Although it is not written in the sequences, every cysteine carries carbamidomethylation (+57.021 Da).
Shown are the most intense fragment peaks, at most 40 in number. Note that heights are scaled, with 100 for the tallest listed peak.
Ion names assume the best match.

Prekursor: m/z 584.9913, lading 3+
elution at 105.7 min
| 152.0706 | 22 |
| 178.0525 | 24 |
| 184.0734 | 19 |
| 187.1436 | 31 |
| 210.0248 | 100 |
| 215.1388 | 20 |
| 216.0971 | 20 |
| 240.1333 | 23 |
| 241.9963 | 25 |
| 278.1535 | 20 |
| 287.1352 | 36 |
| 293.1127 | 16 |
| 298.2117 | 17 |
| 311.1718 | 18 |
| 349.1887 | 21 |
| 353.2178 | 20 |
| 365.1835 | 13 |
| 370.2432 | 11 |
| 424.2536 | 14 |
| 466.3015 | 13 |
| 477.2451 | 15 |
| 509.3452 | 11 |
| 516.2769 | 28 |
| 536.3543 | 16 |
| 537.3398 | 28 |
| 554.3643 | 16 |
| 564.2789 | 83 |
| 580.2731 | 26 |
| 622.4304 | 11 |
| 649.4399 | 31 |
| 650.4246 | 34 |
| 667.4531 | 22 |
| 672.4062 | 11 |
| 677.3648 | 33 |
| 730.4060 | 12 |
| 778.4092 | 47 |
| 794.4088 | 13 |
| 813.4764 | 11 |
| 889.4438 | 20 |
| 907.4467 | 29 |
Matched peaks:
287.1352,internal SQA
650.4246,b6-NH3
649.4399,b6-H2O
516.2769,y5-CH4SO
537.3398,b5-NH3
580.2731,y5
240.1333,b2-NH3
667.4531,b6
353.2178,b3-NH3
298.2117,internal LLA
554.3643,b5
536.3543,b5-H2O
365.1835,y3
794.4088,y7
466.3015,b4-NH3
730.4060,b13++
813.4764,b7-NH3
370.2432,b3
Suggested sequence: QKLLALYETISQAM[Oxidation]K (confidence 0.99)
Modifications: oxidation on M14 | Elemental formula: C78H133N19O24S | Calculated monoisotopic mass: 1751.9492 Da | Error: +1.7 ppm | Matched intensity: 38% | Cleavages seen: 7 of 14 | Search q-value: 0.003 | Measured neutral mass: 1751.952 Da | Stretches of unproven order: Q1-L3, L4-A5, Y7-E8, T9-I10, S11-Q12, M14-K15

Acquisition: The analysed material came from Salmo salar. Sample details: material: blood plasma. For digestion, trypsin was used. Tandem mass spectra were obtained on Q Exactive.